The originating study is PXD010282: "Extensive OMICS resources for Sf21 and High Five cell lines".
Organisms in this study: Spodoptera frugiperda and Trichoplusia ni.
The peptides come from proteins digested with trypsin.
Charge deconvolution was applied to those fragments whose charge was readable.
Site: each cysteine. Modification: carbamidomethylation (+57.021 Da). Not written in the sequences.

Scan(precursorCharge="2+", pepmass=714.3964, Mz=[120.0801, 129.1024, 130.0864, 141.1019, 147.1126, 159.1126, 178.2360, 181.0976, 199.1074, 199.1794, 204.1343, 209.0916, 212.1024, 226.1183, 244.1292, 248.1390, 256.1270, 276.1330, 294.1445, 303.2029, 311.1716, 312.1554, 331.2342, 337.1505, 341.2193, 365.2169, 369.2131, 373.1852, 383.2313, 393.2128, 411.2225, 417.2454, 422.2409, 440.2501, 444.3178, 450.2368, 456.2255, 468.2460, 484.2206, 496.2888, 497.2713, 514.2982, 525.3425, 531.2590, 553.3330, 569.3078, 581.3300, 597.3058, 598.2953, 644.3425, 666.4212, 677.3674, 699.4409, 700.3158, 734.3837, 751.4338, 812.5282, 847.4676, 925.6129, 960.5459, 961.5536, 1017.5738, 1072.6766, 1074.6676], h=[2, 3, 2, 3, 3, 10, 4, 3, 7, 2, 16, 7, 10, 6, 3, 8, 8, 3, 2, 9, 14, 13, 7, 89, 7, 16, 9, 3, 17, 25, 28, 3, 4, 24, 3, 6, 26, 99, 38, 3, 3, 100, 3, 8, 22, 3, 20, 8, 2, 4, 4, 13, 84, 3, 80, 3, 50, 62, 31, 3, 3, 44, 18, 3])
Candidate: [Gln->pyro-Glu]-QISVGLIGYPNVGK (prob. 0.99)
Calculated monoisotopic mass: 1426.7820 Da | Precursor error: -2.6 ppm | Intensity explained: 58% | Backbone bonds with an ion: 11 of 13 | Order not shown by the fragments: Q1-S3
Matched peaks: 129.1024 -> y1-H2O+, 130.0864 -> y1-NH3+, 147.1126 -> y1+, 204.1343 -> y2+, 212.1024 -> int PN, 226.1183 -> int SVG-H2O, 244.1292 -> int SVG, 294.1445 -> b3-H2O+, 303.2029 -> y3+, 311.1716 -> int PNV, 312.1554 -> b3+, 341.2193 -> int GLIG, 383.2313 -> a4+, 393.2128 -> b4-H2O+, 411.2225 -> b4+, 417.2454 -> y4+, 440.2501 -> a5+, 450.2368 -> b5-H2O+, 468.2460 -> b5+, 497.2713 -> y5-NH3+, 514.2982 -> y5+, 553.3330 -> a6+, 581.3300 -> b6+, 677.3674 -> y6+, 734.3837 -> y7+, 751.4338 -> b8+, 847.4676 -> y8+, 960.5459 -> y9+, 961.5536 -> y9+ iso1, 1017.5738 -> y10+